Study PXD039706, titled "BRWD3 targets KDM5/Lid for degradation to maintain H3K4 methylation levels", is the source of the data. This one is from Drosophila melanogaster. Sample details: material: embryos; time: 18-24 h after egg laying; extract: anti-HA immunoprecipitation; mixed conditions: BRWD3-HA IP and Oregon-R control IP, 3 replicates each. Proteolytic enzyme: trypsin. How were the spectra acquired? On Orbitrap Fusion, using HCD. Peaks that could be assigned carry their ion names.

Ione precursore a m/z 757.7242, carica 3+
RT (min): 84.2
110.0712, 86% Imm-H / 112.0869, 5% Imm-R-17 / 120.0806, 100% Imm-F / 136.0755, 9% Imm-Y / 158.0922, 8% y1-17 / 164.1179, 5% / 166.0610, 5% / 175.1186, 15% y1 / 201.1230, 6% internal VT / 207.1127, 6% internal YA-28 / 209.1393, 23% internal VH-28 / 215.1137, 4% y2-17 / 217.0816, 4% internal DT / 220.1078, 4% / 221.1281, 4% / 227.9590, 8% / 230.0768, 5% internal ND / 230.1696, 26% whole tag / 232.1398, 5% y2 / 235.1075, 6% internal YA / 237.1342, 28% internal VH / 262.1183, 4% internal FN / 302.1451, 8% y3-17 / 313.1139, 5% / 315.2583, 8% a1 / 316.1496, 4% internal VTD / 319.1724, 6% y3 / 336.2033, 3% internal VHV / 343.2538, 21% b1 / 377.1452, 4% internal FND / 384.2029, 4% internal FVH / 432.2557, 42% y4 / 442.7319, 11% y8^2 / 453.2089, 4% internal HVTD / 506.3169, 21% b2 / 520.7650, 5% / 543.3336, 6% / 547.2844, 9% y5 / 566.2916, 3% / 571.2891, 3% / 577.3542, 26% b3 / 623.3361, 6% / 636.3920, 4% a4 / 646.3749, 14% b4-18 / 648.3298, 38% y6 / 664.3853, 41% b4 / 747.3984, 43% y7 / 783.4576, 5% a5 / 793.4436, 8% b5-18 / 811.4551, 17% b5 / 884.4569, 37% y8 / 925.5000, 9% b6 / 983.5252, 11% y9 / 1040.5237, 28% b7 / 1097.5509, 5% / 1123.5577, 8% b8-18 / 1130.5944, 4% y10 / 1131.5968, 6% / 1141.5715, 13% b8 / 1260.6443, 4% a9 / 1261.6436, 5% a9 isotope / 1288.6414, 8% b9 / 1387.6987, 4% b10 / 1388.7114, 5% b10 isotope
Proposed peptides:
* [TMT6plex]-IYASFNDTFVHVTDLSGR: confident
Modifications: a TMT 6/10/11-plex tag on the N-terminus; Chemical formula: C100[13C]4H156N25[15N]O31; Calculated monoisotopic mass: 2270.1534 Da; Intensity explained: 92%; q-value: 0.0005; Source protein: Small ribosomal subunit protein uS11A (RpS14a, C0HKA0); Residues: 33-50; Species: Drosophila melanogaster; Measured neutral mass: 2270.151 Da; Specificity: one end was not made by the enzyme